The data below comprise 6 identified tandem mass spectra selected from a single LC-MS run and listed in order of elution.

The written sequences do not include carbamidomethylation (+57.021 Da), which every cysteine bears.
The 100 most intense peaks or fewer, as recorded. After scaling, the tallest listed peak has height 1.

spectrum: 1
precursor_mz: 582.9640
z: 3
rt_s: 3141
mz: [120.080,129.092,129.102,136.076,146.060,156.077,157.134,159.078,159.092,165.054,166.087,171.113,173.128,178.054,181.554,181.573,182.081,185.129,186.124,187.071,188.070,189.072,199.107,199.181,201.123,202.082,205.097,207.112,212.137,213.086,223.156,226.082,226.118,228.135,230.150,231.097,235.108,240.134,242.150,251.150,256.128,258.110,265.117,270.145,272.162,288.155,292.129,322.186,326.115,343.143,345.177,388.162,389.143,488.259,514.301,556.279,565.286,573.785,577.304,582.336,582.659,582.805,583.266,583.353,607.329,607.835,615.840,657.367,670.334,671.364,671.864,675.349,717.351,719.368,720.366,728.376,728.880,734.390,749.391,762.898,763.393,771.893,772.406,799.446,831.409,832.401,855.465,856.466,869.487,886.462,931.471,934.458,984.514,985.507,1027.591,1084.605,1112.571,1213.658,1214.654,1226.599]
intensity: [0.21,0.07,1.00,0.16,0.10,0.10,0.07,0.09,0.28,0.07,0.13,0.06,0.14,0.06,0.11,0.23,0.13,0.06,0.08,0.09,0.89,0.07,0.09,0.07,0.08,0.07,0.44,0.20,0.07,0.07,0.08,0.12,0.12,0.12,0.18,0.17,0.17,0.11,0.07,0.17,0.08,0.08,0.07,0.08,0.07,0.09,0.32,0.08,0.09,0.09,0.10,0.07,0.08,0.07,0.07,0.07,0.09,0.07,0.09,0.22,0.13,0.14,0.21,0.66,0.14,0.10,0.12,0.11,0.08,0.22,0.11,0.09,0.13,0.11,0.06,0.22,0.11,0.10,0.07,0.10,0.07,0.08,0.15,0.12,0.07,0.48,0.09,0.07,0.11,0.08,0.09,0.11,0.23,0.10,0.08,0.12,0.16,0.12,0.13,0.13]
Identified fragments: 205.097 is y1, 292.129 is y2, 230.150 is b2, 345.177 is b3, 657.367 is b6, 1027.591 is b10, 514.301 is b10^2, 1084.605 is b11, 1213.658 is b12, 607.329 is b12^2, 671.364 is b13^2, 728.376 is b14^2, 771.893 is b15^2, 388.162 is y3-H2O, 389.143 is y3-NH3, 212.137 is b2-H2O, 719.368 is b14-H2O^2, 762.898 is b15-H2O^2, 272.162 is internal LGT, 159.092 is imm W, 607.835 is b12^2 isotope, 671.864 is b13^2 isotope, 728.880 is b14^2 isotope, 763.393 is b15-H2O^2 isotope, 1214.654 is b12 isotope
Candidate: TKDGVRLGTVGEQNSW, 0.99

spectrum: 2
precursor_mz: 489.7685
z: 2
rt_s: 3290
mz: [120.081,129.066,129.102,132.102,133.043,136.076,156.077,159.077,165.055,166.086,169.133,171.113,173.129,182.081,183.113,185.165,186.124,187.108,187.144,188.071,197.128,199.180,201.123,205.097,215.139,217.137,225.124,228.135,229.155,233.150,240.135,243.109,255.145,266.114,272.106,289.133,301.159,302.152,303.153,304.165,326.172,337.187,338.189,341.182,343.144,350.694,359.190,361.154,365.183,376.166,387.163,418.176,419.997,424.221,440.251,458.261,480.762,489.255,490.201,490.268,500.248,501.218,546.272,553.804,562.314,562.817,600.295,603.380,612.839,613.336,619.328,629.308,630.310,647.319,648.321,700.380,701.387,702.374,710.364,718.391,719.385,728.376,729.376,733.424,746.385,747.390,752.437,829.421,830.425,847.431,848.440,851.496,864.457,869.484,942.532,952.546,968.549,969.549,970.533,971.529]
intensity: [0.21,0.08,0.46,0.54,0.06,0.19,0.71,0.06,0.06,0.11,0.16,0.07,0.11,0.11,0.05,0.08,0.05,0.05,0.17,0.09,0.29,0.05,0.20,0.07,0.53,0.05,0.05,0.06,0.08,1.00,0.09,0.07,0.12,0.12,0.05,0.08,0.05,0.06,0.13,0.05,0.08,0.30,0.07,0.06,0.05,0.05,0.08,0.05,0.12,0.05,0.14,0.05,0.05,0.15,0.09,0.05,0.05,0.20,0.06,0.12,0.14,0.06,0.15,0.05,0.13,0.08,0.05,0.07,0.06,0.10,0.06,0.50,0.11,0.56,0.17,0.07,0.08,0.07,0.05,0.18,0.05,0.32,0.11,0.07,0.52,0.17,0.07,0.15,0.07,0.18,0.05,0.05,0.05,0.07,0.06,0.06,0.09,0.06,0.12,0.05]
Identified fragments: 132.102 is y1, 233.150 is y2, 289.133 is b2, 376.166 is b3, 546.272 is b5, 647.319 is b6, 746.385 is b7, 847.431 is b8, 424.221 is b8^2, 215.139 is y2-H2O, 272.106 is b2-NH3, 629.308 is b6-H2O, 728.376 is b7-H2O, 365.183 is b7-NH3^2, 829.421 is b8-H2O, 619.328 is a6, 718.391 is a7, 480.762 is p-H2O^2, 159.077 is internal GT, 171.113 is internal LG, 173.129 is internal SL-CO, 183.113 is internal SL-H2O, 201.123 is internal SL, 343.144 is internal CSL-H2O, 359.190 is internal SLGT, 361.154 is internal CSL, 418.176 is internal CSLG, 133.043 is imm C(cam), 630.310 is b6-H2O isotope, 648.321 is b6 isotope, 729.376 is b7-H2O isotope, 747.390 is b7 isotope, 830.425 is b8-H2O isotope, 848.440 is b8 isotope
Candidate: KCSLGTVTL, 0.99

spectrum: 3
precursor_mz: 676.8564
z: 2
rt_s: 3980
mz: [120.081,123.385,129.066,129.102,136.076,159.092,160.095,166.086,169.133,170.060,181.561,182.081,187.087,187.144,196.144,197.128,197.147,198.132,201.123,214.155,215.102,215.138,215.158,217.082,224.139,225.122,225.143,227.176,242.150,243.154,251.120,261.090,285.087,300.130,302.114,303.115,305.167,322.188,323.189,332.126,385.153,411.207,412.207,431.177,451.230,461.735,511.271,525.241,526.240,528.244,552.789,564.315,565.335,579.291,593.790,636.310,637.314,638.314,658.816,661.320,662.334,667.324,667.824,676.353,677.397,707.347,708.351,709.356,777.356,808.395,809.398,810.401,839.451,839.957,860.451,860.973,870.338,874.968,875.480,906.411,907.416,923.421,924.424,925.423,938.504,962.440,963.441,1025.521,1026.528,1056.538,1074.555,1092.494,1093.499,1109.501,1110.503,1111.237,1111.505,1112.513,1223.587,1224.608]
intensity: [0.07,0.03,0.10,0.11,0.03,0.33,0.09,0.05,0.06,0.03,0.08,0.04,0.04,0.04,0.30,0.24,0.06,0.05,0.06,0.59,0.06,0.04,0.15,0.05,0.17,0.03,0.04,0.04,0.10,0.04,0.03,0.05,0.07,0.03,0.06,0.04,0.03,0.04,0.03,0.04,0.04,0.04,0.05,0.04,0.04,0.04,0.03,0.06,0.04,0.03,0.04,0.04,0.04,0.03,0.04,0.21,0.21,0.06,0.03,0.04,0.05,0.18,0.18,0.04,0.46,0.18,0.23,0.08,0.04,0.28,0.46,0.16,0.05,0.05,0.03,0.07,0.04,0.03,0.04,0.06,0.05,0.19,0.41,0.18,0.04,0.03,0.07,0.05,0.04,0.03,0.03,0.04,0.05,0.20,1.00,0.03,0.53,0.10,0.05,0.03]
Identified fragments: 166.086 is y1, 565.335 is y5, 938.504 is y9, 1025.521 is y10, 215.102 is b2, 1074.555 is b11, 1056.538 is b11-H2O, 120.081 is imm F, 1026.528 is y10 isotope
Candidate: VDISSNTAGKTLF, 0.90
Apparently also in the isolation window: QIWDTAGQERF/2 at m/z 675.83, with 242.150 is b2, 322.188 is y2, 451.230 is y3, 579.291 is y4, 636.310 is y5, 707.347 is y6, 808.395 is y7, 923.421 is y8, 1109.501 is y9

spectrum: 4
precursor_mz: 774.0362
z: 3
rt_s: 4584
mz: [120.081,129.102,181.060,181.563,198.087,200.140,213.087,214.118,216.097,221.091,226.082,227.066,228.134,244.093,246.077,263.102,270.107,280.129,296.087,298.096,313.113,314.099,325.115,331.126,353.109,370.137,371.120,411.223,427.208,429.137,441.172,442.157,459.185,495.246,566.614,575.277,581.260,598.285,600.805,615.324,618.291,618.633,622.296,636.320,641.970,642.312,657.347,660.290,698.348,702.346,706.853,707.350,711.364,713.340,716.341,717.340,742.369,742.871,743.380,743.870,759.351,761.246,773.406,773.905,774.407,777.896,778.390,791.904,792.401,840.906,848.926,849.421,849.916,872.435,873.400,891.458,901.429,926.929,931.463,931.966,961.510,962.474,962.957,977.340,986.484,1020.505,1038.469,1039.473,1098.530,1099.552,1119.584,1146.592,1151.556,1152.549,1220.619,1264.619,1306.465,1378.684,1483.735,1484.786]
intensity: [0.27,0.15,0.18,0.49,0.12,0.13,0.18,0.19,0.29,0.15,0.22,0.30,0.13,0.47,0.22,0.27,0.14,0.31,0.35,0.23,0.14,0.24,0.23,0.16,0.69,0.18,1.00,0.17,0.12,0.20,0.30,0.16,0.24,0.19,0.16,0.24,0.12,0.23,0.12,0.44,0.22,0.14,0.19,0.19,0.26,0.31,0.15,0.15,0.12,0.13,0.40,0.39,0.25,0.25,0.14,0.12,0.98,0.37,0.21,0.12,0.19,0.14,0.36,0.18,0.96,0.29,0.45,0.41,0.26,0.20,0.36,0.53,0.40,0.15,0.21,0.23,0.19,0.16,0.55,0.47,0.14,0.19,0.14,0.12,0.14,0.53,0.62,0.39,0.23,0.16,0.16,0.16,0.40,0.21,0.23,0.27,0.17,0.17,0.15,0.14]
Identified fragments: 280.129 is y2, 716.341 is y6, 901.429 is y8, 1038.469 is y9, 1151.556 is y10, 1378.684 is y12, 931.463 is y17^2, 244.093 is b2, 331.126 is b3, 459.185 is b5, 263.102 is y2-NH3, 986.484 is y19-H2O^2, 226.082 is b2-H2O, 227.066 is b2-NH3, 313.113 is b3-H2O, 314.099 is b3-NH3, 370.137 is b4-H2O, 371.120 is b4-NH3, 441.172 is b5-H2O, 442.157 is b5-NH3, 926.929 is b18-H2O^2, 962.957 is b19-NH3^2, 216.097 is a2, 270.107 is internal PDG, 598.285 is internal PDGTLN, 120.081 is imm F, 717.340 is y6 isotope, 931.966 is y17^2 isotope, 1039.473 is y9 isotope, 1152.549 is y10 isotope
Candidate: QDSGAPDGTLNIIHGQHEAVNF, 0.90

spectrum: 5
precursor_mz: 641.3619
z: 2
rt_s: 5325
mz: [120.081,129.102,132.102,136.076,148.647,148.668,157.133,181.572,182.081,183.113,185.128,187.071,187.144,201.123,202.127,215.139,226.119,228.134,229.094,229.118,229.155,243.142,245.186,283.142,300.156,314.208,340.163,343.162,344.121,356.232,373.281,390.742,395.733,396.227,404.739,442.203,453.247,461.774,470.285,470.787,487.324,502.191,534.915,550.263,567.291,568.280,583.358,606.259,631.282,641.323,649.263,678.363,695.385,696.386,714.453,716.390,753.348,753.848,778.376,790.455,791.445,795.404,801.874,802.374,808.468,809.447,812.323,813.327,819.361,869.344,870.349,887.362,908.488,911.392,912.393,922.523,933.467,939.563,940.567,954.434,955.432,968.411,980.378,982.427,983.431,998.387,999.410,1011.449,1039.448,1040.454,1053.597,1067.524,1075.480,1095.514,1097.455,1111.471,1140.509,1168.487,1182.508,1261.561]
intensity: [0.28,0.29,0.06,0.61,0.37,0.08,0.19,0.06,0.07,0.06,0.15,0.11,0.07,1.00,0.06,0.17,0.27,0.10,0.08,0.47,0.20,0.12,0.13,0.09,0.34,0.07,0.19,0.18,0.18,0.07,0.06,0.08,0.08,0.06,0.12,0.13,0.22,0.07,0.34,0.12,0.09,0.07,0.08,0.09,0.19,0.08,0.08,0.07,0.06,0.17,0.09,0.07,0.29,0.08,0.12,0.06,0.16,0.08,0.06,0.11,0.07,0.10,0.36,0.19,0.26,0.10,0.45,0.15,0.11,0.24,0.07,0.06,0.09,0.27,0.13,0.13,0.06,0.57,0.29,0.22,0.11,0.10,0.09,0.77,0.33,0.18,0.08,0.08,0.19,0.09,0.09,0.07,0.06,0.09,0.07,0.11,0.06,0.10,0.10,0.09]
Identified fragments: 132.102 is y1, 245.186 is y2, 373.281 is y3, 487.324 is y4, 714.453 is y6, 939.563 is y8, 470.285 is y8^2, 1053.597 is y9, 229.118 is b2, 343.162 is b3, 795.404 is b7, 461.774 is y8-NH3^2, 550.263 is b5-H2O, 778.376 is b7-NH3, 201.123 is a2, 340.163 is internal NPQ, 356.232 is internal INK, 453.247 is internal LNPQ, 567.291 is internal PQNIN, 695.385 is internal PQNINK, 202.127 is a2 isotope, 470.787 is y8^2 isotope, 696.386 is internal PQNINK isotope, 940.567 is y8 isotope
Candidate: DLNPQNINKLL, 0.99

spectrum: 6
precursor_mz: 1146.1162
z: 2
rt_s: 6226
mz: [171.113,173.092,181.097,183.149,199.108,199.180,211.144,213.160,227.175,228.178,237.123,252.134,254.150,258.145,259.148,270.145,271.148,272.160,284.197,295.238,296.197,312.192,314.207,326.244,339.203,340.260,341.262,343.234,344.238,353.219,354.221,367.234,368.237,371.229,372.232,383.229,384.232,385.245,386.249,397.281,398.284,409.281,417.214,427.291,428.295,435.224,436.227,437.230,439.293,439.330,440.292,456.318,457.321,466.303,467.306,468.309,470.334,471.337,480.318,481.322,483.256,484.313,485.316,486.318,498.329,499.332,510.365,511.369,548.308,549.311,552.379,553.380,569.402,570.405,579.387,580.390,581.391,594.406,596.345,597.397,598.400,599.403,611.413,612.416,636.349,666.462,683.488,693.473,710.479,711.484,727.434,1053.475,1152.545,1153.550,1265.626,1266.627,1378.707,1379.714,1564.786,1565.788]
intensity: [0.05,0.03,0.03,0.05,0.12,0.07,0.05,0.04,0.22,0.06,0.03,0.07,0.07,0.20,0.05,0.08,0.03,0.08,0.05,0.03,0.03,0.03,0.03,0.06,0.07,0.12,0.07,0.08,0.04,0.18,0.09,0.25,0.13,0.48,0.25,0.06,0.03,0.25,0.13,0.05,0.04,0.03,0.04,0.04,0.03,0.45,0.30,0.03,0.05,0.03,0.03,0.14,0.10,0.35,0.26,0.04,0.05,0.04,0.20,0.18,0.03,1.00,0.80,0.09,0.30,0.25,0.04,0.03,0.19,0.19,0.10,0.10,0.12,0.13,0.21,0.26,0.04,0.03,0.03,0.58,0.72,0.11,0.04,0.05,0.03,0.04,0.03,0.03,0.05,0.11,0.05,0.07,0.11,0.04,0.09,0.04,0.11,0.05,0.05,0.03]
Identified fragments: 727.434 is y7, 636.349 is b6, 1053.475 is b10, 1152.545 is b11, 1265.626 is b12, 1378.707 is b13, 1564.786 is b14, 227.175 is y2-H2O, 284.197 is y3-H2O, 371.229 is y4-H2O, 228.178 is y2-H2O isotope, 372.232 is y4-H2O isotope, 1153.550 is b11 isotope, 1266.627 is b12 isotope, 1379.714 is b13 isotope, 1565.788 is b14 isotope
Candidate: SLQGIHGDMNVILWPIQSGIL, 0.85

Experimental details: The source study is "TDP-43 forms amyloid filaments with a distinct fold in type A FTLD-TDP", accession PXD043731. Derived from Homo sapiens. The digestion used chymotrypsin. MS instrument: Orbitrap Eclipse | fragmentation: HCD.